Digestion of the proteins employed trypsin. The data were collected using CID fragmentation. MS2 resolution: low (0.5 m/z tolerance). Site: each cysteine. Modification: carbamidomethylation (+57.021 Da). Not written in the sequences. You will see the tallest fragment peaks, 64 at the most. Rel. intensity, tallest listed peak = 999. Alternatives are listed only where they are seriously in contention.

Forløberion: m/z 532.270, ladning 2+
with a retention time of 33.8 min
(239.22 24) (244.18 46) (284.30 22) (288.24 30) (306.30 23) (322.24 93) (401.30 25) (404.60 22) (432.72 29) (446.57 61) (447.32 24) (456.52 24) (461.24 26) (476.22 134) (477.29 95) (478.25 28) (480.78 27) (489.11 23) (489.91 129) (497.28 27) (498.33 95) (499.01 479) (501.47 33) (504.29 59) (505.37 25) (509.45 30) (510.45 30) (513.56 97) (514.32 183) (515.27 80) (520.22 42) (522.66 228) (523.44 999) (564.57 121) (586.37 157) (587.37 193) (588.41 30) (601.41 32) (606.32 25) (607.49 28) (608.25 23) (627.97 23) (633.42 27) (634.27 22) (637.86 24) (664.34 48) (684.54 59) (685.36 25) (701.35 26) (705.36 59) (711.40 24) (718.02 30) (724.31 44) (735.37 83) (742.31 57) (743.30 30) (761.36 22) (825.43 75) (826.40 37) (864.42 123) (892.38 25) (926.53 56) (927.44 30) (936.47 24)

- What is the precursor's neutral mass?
  1062.525 Da, where the mass equals 2 times (m/z − 1.00728).

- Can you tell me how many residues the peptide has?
  The peptide has 8 residues.

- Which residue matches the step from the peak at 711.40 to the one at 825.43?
  Spacing 114.03 -> asparagine (N), residue mass 114.04.

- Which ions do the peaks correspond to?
  239.22 (b2), 322.24 (y2), 523.44 (p-H2O++), 711.40 (y5), 724.31 (b6-H2O), 742.31 (b6), 743.30 (b6 M+1), 825.43 (y6), 826.40 (y6 M+1), 926.53 (y7), 927.44 (y7 M+1)

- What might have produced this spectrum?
  HTNFLEFR, 0.95

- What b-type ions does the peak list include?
  b2 and b6.

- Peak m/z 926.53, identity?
  The peak at m/z 926.53 is y7: the last 7 residues (TNFLEFR), charge 1+.

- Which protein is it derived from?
  AP complex subunit sigma (CHLRE_07g324600v5, A8I7J8), residues 46 to 53.

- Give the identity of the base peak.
  The signal at m/z 523.44 is annotated p-H2O++: the whole peptide after loss of water.